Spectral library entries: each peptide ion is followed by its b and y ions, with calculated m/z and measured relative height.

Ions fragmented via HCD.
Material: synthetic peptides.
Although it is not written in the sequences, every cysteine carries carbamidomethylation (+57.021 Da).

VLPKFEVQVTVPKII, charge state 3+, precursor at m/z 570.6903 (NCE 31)
213.160: 100 (b2)
749.456: 60 (y13(2+))
670.450: 35 (y6)
941.545: 27 (b8)
769.518: 18 (y7)
438.307: 17 (b4)
813.487: 17 (b7)
471.276: 16 (b8(2+))
714.419: 15 (b6)
1040.614: 15 (b9)
335.729: 6 (y6(2+))
520.811: 6 (b9(2+))
1272.756: 5 (y11)
897.577: 4 (y8)
585.376: 3 (b5)
996.645: 3 (y9)
700.929: 2 (y12(2+))
805.998: 2 (y14(2+))
1125.688: 2 (y10)
407.247: 1 (b7(2+))

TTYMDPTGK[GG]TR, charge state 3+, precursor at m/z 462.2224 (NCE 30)
575.326: 100 (y4)
387.217: 80 (y6(2+))
773.426: 76 (y6)
676.374: 45 (y5)
888.453: 39 (y7)
203.103: 37 (b2)
276.167: 18 (y2)
518.305: 13 (y3)
612.233: 12 (b5)
444.730: 11 (y7(2+))
1019.494: 7 (y8)
366.166: 6 (b3)
259.656: 5 (y3(2+))
288.167: 5 (y4(2+))
591.782: 5 (y9(2+))
510.251: 4 (y8(2+))
338.690: 3 (y5(2+))
497.206: 2 (b4)

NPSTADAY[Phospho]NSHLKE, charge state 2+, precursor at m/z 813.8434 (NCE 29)
756.822: 100 (y13(2+))
1156.467: 75 (y9)
1227.504: 57 (y10)
1328.552: 51 (y11)
212.103: 47 (b2)
708.296: 47 (y12(2+))
1041.440: 42 (y8)
1415.584: 26 (y12)
276.155: 24 (y2)
970.403: 24 (y7)
586.247: 10 (b6)
299.135: 9 (b3)
614.256: 8 (y10(2+))
740.317: 8 (b13(2+))
727.373: 7 (y6)
389.239: 6 (y3)
400.183: 6 (b4)
619.727: 6 (b11(2+))

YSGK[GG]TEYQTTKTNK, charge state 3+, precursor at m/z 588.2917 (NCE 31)
800.402: 100 (y13(2+))
756.886: 96 (y12(2+))
692.394: 54 (y6)
607.307: 48 (y10(2+))
251.103: 39 (b2)
550.262: 37 (b4)
728.376: 25 (y11(2+))
820.452: 23 (y7)
780.352: 22 (b6)
591.346: 21 (y5)
362.203: 19 (y3)
983.516: 19 (y8)
492.261: 14 (y8(2+))
1213.606: 14 (y10)
490.298: 13 (y4)
943.416: 11 (b7)
147.113: 10 (y1)
261.156: 10 (y2)
346.701: 8 (y6(2+))
410.730: 7 (y7(2+))
556.783: 7 (y9(2+))
1112.558: 7 (y9)
651.310: 6 (b5)

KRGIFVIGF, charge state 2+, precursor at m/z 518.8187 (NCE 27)
701.446: 100 (b6)
814.530: 81 (b7)
223.108: 79 (y2)
407.769: 79 (b7(2+))
166.086: 36 (y1)
351.227: 32 (b6(2+))
336.192: 27 (y3)
871.551: 25 (b8)
436.279: 24 (b8(2+))
602.377: 13 (b5)
455.309: 7 (b4)
285.203: 3 (b2)
301.692: 2 (b5(2+))
435.260: 2 (y4)
908.535: 2 (y8)
582.329: 1 (y5)

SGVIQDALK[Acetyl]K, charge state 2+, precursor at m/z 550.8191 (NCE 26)
744.425: 100 (y6)
244.129: 95 (b3)
857.509: 87 (y7)
616.366: 77 (y5)
429.258: 52 (y7(2+))
317.218: 29 (y2)
357.213: 27 (b4)
147.113: 19 (y1)
501.340: 18 (y4)
430.302: 16 (y3)
478.792: 8 (y8(2+))
485.272: 8 (b5)
372.716: 7 (y6(2+))
954.525: 6 (b9)
600.299: 5 (b6)
671.336: 5 (b7)
145.061: 4 (b2)
784.420: 4 (b8)
956.578: 4 (y8)

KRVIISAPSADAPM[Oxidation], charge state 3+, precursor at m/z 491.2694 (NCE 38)
263.106: 100 (y2)
166.053: 35 (y1)
768.509: 22 (b7)
497.356: 7 (b4)
569.833: 7 (b11(2+))
610.440: 6 (b5)
697.472: 6 (b6)
334.143: 4 (y3)
384.758: 3 (b7(2+))
476.801: 3 (b9(2+))
285.203: 2 (b2)
384.272: 2 (b3)
433.285: 2 (b8(2+))
512.319: 2 (b10(2+))
1138.658: 2 (b11)

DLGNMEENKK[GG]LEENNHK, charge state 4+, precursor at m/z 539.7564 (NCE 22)
643.302: 100 (y15(3+))
229.118: 9 (b2)
624.295: 5 (y14(3+))
586.281: 4 (y13(3+))
637.296: 4 (b10(2+))
813.398: 3 (y12(2+))
624.951: 2 (b15(3+))
748.876: 2 (y11(2+))
542.601: 1 (y12(3+))
586.937: 1 (b14(3+))
641.300: 1 (y5)
878.918: 1 (y13(2+))

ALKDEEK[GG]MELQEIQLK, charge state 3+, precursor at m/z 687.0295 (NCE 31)
758.441: 100 (y6)
871.525: 92 (y7)
630.382: 73 (y5)
1000.567: 63 (y8)
937.980: 45 (y14(2+))
501.340: 44 (y4)
388.255: 39 (y3)
147.113: 36 (y1)
686.336: 35 (b6)
260.197: 34 (y2)
1131.608: 34 (y9)
928.473: 28 (b7)
185.128: 21 (b2)
557.293: 18 (b5)
594.782: 18 (b9(2+))
428.250: 16 (b4)
464.740: 15 (b7(2+))
1188.557: 15 (b9)
779.875: 12 (b12(2+))
1059.514: 12 (b8)
530.261: 11 (b8(2+))
651.324: 11 (b10(2+))
1301.641: 8 (b10)
715.353: 6 (b11(2+))
873.933: 6 (y13(2+))
313.223: 5 (b3)
751.898: 5 (y11(2+))
816.419: 5 (y12(2+))
836.417: 4 (b13(2+))

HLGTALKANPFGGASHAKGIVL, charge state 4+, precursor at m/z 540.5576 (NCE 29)
132.102: 100 (y1)
676.709: 98 (b21(3+))
251.150: 91 (b2)
643.687: 77 (b20(3+))
627.354: 65 (y13(2+))
593.341: 53 (b6)
605.992: 51 (b19(3+))
453.761: 50 (b9(2+))
637.027: 43 (y20(3+))
231.170: 38 (y2)
480.257: 20 (b5)
584.337: 19 (y18(3+))
396.740: 18 (b8(2+))
674.721: 18 (y21(3+))
668.362: 17 (b14(2+))
502.288: 16 (b10(2+))
586.985: 13 (b18(3+))
684.375: 13 (y14(2+))
520.607: 12 (b16(3+))
719.894: 12 (y15(2+))
1009.579: 12 (y11)
418.572: 11 (y13(3+))
575.822: 11 (b11(2+))
711.878: 11 (b15(2+))
721.436: 11 (b7)
632.844: 10 (b13(2+))
578.827: 9 (y12(2+))
737.467: 9 (y7)
505.293: 8 (y11(2+))
783.941: 8 (y16(2+))
476.782: 7 (y10(2+))
369.237: 6 (y7(2+))
522.963: 6 (y16(3+))
544.286: 6 (b17(3+))
308.172: 5 (b3)
412.753: 5 (y8(2+))
604.333: 5 (b12(2+))
824.499: 5 (y8)
908.484: 5 (b19(2+))
403.224: 4 (b12(3+))
361.221: 3 (b7(2+))

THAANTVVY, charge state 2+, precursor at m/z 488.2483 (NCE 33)
596.279: 100 (b6)
182.081: 92 (y1)
281.150: 43 (y2)
695.347: 43 (b7)
495.231: 30 (b5)
239.114: 27 (b2)
310.151: 27 (b3)
381.188: 22 (b4)
298.643: 12 (b6(2+))
794.416: 9 (b8)
348.177: 2 (b7(2+))
248.119: 1 (b5(2+))

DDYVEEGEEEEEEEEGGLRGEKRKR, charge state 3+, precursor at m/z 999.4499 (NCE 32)
394.124: 100 (b3)
1123.536: 41 (y19(2+))
1252.578: 34 (y21(2+))
175.119: 24 (y1)
493.193: 24 (b4)
1188.057: 24 (y20(2+))
231.061: 20 (b2)
294.209: 18 (y4(2+))
578.855: 18 (y10(2+))
1030.504: 17 (y17(2+))
643.376: 14 (y11(2+))
965.982: 13 (y16(2+))
836.940: 12 (y14(2+))
901.461: 11 (y15(2+))
622.235: 10 (b5)
707.897: 10 (y12(2+))
772.419: 10 (y13(2+))
1302.113: 8 (y22(2+))
303.214: 7 (y2)
1095.025: 7 (y18(2+))
587.410: 6 (y4)
387.241: 5 (y6(2+))
773.474: 4 (y6)
751.278: 3 (b6)
937.342: 2 (b8)
1411.615: 2 (b24(2+))
459.315: 1 (y3)
550.344: 1 (y9(2+))
808.300: 1 (b7)

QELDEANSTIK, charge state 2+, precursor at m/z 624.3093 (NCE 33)
877.426: 100 (y8)
633.357: 76 (y6)
990.510: 69 (y9)
762.399: 64 (y7)
147.113: 51 (y1)
258.108: 42 (b2)
562.320: 38 (y5)
260.197: 27 (y2)
448.277: 20 (y4)
361.245: 15 (y3)
371.193: 12 (b3)
1119.553: 12 (y10)
1101.506: 4 (b10)
686.299: 3 (b6)
495.759: 2 (y9(2+))
560.280: 2 (y10(2+))

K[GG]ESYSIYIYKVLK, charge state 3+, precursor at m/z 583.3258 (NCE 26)
822.399: 100 (b6)
650.424: 96 (y5)
926.571: 94 (y7)
763.508: 87 (y6)
463.789: 80 (y7(2+))
709.315: 75 (b5)
688.895: 51 (y11(2+))
985.463: 46 (b7)
147.113: 24 (y1)
744.890: 23 (b11(2+))
382.257: 22 (y6(2+))
487.360: 21 (y4)
801.432: 19 (b12(2+))
753.416: 18 (y12(2+))
493.235: 13 (b7(2+))
260.197: 12 (y2)
372.188: 12 (b2)
622.283: 12 (b4)
355.161: 11 (b5(2+))
520.331: 11 (y8(2+))
645.379: 10 (y10(2+))
1098.547: 9 (b8)
359.265: 7 (y3)
563.847: 7 (y9(2+))
1039.655: 7 (y8)
325.715: 6 (y5(2+))
549.777: 6 (b8(2+))
1126.687: 6 (y9)
459.220: 4 (b3)